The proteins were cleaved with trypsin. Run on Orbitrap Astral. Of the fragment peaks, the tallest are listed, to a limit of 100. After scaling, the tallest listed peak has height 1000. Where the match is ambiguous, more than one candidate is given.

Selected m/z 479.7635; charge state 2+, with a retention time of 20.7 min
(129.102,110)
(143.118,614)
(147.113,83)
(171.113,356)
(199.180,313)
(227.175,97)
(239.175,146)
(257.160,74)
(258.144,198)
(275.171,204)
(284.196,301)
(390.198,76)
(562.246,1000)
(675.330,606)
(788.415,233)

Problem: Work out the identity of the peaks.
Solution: 147.11 [y1+], 275.17 [y2+], 390.20 [y3+], 562.25 [y5+], 675.33 [y6+], 788.42 [y7+], 171.11 [b2+], 284.20 [b3+], 129.10 [y1-H2O+], 257.16 [y2-H2O+], 258.14 [y2-NH3+], 143.12 [a2+], 199.18 [LL-CO internal], 227.18 [LL internal]

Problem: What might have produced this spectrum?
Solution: GLLLGDDQK - near certain, 99%

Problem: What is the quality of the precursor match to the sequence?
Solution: The calculated value is m/z 479.7638, and the resulting error is -0.7 ppm.

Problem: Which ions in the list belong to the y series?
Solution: y1, y2, y3, y5, y6 and y7.

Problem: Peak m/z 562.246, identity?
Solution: Ion: y5+. m/z: 562.246. Corresponds to the last 5 residues (GDDQK), charge 1+.

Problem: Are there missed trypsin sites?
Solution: Zero.